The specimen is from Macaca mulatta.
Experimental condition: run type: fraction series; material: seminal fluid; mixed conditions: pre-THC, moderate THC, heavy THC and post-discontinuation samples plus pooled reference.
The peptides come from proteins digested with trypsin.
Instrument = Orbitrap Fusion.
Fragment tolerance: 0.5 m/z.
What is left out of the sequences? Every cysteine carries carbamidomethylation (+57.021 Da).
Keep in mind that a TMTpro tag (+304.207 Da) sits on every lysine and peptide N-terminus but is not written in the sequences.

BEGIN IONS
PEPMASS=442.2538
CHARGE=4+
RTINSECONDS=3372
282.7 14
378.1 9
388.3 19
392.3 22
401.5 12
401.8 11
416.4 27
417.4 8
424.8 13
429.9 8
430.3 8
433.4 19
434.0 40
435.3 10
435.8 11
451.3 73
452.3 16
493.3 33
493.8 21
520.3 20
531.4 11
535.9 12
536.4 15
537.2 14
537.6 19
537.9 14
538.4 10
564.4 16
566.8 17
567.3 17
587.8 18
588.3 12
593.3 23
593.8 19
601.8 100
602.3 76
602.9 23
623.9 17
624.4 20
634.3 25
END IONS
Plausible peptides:
* SQNFHFHLK	0.99
Chemical formula: C70[13C]14H126N18[15N]4O19
Theoretical neutral mass: 1764.9921 Da
Error: -3.4 ppm
Intensity explained: 40%
Measured neutral mass: 1764.986 Da
Ions assigned: 451.3: y1 | 564.4: y2 | 424.8: y4(2+) | 493.3: y5(2+) | 566.8: y6(2+) | 623.9: y7(2+) | 392.3: b1 | 520.3: b2 | 634.3: b3 | 601.8: b7(2+) | 452.3: y1 isotope